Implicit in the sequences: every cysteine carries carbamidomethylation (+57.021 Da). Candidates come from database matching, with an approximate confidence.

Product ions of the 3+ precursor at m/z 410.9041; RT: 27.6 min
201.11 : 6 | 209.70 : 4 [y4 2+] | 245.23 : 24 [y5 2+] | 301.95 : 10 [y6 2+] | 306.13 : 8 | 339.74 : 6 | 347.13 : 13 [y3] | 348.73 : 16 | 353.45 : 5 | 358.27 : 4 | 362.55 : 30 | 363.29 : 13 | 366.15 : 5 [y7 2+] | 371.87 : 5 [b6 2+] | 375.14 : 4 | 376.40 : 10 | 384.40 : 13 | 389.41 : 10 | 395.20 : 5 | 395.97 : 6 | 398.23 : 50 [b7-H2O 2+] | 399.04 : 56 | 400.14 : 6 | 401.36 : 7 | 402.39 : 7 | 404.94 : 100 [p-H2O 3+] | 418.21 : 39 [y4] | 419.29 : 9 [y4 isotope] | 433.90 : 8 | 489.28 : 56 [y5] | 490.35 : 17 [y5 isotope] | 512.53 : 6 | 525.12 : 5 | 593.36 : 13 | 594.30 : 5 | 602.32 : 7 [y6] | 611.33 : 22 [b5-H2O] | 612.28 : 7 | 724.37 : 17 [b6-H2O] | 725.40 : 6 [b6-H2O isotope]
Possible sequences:
1. EKLEELAASIK (prob. 0.99)
PTMs: none
Formula: C54H95N13O19
Mass error: +3.0 ppm
Intensity explained: 60%
Backbone bonds with an ion: 5 of 10

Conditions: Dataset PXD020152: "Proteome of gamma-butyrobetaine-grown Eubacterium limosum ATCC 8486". The sample was obtained from Eubacterium limosum. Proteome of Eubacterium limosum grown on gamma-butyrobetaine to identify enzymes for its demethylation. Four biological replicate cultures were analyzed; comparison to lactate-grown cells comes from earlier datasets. Recorded for this sample: strain: ATCC 8486; genome: CP019962.1; material: cells; treatment: gamma-butyrobetaine as growth substrate; dose: 50 mM; medium: defined anaerobic low salt medium. enzyme=trypsin. Instrument for these spectra: Orbitrap Fusion. The fragment scans are low resolution (about ±0.5 m/z).